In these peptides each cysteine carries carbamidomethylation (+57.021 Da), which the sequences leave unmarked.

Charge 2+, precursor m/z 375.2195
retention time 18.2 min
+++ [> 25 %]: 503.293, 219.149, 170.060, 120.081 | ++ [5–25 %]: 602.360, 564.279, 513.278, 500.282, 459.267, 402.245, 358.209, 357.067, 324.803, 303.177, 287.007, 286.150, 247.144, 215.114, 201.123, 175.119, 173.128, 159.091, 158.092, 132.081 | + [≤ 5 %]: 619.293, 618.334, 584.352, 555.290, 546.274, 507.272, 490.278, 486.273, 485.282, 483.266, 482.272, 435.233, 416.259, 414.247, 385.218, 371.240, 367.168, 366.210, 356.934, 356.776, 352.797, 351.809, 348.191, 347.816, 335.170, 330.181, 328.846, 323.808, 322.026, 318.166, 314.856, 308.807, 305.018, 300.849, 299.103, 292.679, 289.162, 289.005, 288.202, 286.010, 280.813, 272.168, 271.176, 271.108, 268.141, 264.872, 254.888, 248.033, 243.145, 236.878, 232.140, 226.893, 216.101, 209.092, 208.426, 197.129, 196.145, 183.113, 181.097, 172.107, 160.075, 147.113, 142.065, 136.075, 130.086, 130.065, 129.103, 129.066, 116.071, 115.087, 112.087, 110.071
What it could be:
#1 FVTVAGR 99%
Chemical formula: C34H56N10O9; Precursor mass error: +1.7 ppm; Bonds covered: 6 of 6; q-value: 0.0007; Observed mass: 748.424 Da
Ions assigned: imm. F = 120.081 | y5 = 503.293 | a2 = 219.149 | y1 = 175.119 | y3 = 303.177 | b5-H2O = 500.282 | y4 = 402.245 | int. VT-CO = 173.128 | y3-NH3 = 286.150 | y1-NH3 = 158.092 | b2 = 247.144 | y6 = 602.360 | int. VT = 201.123 | y2-NH3 = 215.114 | y2 = 232.140 | y6-H2O = 584.352 | imm. R-NH3 = 112.087 | b3-H2O = 330.181 | y5-H2O = 485.282 | y6-H2O^2+ = 292.679 | int. VT-H2O = 183.113 | b3 = 348.191 | y4-NH3 = 385.218 | y5-H2O^2+ = 243.145 | int. AG = 129.066 | prec-H2O^2+ = 366.210

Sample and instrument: Protease used: trypsin. Tandem mass spectra were obtained on Q Exactive by means of HCD fragmentation.